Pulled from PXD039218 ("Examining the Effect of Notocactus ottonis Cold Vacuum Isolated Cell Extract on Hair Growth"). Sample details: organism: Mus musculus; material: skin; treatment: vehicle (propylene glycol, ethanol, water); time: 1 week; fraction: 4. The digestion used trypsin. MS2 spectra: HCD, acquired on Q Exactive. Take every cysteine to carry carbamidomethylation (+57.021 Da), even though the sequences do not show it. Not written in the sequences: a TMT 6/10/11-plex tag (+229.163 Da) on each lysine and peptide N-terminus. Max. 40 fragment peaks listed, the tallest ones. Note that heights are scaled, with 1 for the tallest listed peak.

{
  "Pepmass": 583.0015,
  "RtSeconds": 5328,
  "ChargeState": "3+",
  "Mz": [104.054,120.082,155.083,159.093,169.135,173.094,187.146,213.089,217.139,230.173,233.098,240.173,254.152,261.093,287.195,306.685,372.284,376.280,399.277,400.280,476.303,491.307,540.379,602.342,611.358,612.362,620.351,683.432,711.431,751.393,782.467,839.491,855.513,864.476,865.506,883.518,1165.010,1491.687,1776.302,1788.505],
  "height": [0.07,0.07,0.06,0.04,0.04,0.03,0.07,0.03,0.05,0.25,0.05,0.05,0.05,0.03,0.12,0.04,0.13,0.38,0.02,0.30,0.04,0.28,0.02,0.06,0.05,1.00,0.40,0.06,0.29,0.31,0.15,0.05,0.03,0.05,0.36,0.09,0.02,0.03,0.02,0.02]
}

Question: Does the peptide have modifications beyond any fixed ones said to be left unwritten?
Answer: No.

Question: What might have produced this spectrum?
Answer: GLPDVATIMEDK
Confidence in the match: 99%

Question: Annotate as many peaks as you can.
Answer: 376.280 y1, 491.307 y2, 620.351 y3, 751.393 y4, 864.476 y5, 287.195 b1, 400.280 b2, 612.362 b4, 711.431 b5, 782.467 b6, 883.518 b7, 602.342 y3-H2O, 865.506 b7-H2O, 372.284 a2, 683.432 a5, 155.083 int. AT-H2O, 173.094 int. AT, 213.089 int. PD, 233.098 int. ME-CO, 261.093 int. ME, 104.054 Imm-M, 230.173 whole tag

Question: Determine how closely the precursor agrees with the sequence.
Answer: The theoretical m/z is 582.9952, which gives an error of +10.7 ppm.

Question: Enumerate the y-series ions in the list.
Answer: y1, y2, y3, y4 and y5.

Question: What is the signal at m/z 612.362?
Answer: Identity of m/z 612.362: b4 - the first 4 residues (GLPD), charge 1+.

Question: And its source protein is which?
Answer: Myomesin-3 (Myom3, A2ABU4, Mus musculus), residues 1341 to 1352.